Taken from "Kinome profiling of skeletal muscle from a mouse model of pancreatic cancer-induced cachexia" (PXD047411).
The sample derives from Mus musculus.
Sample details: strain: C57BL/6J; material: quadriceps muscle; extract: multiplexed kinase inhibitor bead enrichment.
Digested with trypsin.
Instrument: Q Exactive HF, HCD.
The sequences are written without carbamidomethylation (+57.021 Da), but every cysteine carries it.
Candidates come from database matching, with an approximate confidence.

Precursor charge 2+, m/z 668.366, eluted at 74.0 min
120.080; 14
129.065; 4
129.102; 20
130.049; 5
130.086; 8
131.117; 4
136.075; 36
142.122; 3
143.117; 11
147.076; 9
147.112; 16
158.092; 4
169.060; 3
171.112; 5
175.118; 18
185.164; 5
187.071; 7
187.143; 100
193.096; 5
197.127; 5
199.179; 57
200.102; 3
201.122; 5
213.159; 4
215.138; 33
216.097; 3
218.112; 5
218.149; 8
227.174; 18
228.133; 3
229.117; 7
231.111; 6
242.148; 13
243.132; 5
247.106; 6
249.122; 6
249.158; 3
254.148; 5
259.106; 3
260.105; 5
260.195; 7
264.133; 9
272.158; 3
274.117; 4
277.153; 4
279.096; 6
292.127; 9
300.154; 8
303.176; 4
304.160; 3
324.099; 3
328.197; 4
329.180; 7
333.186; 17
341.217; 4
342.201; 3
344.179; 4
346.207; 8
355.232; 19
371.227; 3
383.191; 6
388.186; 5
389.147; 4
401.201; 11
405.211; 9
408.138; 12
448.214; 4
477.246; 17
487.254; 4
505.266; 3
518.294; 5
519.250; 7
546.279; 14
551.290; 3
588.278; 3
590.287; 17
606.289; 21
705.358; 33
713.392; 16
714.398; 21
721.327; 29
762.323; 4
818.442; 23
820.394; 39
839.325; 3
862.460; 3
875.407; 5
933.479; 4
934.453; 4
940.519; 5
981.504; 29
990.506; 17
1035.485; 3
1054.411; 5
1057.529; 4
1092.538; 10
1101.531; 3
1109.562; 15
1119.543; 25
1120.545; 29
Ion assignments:
ion	m/z
y1-H2O+	129.102
y1-NH3+	130.086
immonium Y	136.075
y1+	147.112
a2+	199.179
y2-NH3+	201.122
y2+	218.149
b2+	227.174
y3-H2O+	328.197
y3-NH3+	329.180
int. IVE	342.201
y6-H2O++	344.179
y3+	346.207
b3+	355.232
int. EMQ	389.147
int. IQY	405.211
y4+	477.246
int. YIVE	505.266
b4+	518.294
y9-H2O++	546.279
y5-H2O+	588.278
y5+	606.289
y6+	705.358
y7+	818.442
y8+	981.504
y9-NH3+	1092.538
y9+	1109.562
Suggested sequence: IIQYIVEMQAK
Certainty: confident, 99%
Not ruled out: none
Modified residues: none
Elemental formula: C61H102N14O17S
Monoisotopic mass: 1334.7268 Da
Cleavages seen: 9 of 10
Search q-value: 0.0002
Stretches of unproven order: none
Further peaks fit a co-eluting peptide: TIEGIVMAADSAR (2+, m/z 667.34): y1+ 175.118, b2+ 215.138, y3+ 333.186, b4+ 401.201, y4+ 448.214, y5+ 519.250, y6+ 590.287, y7+ 721.327, y8+ 820.394, y9+ 933.479, y11+ 1119.543